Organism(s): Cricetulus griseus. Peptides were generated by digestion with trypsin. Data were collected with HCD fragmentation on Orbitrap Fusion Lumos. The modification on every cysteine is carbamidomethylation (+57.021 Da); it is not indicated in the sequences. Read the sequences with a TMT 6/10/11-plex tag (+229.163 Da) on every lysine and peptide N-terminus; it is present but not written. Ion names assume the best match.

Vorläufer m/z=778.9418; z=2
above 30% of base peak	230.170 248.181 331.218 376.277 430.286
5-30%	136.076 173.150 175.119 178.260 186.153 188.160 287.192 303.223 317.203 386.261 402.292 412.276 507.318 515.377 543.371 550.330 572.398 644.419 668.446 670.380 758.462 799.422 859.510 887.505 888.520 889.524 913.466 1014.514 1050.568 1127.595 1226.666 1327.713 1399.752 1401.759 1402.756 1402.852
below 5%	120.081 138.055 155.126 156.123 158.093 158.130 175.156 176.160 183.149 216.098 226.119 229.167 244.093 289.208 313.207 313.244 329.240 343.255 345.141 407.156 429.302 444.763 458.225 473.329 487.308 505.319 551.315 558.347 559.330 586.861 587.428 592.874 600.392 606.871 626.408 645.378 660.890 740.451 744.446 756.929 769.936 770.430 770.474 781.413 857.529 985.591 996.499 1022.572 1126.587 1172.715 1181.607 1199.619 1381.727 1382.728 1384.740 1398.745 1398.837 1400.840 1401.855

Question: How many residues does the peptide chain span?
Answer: 9 amino acid residues.

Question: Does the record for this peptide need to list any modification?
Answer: Negative.

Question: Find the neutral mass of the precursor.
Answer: It comes to 1555.869 Da, via (m/z − 1.00728) × 2.

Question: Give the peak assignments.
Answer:
376.28 y1
507.32 y2
670.38 y3
799.42 y4
913.47 y5
1014.51 y6
1127.60 y7
1226.67 y8
331.22 b1
430.29 b2
543.37 b3
644.42 b4
758.46 b5
887.51 b6
1050.57 b7
1181.61 b8
781.41 y4-H2O
996.50 y6-H2O
412.28 b2-H2O
626.41 b4-H2O
740.45 b5-H2O
303.22 a1
402.29 a2
515.38 a3
859.51 a6
1022.57 a7
769.94 parent-H2O(2+)
770.43 parent-NH3(2+)
216.10 internal TN
244.09 internal NE
345.14 internal TNE
407.16 internal NEY
458.23 internal ITNE
136.08 imm. Y
230.17 whole tag

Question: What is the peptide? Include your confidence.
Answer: TVITNEYMK
Reliability: confident, 99%

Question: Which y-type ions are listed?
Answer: y1, y2, y3, y4, y5, y6, y7 and y8.

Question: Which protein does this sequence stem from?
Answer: Phosphatidylinositol transfer protein alpha isoform (Pitpna, A0A9J7GF23), residues 112 to 120.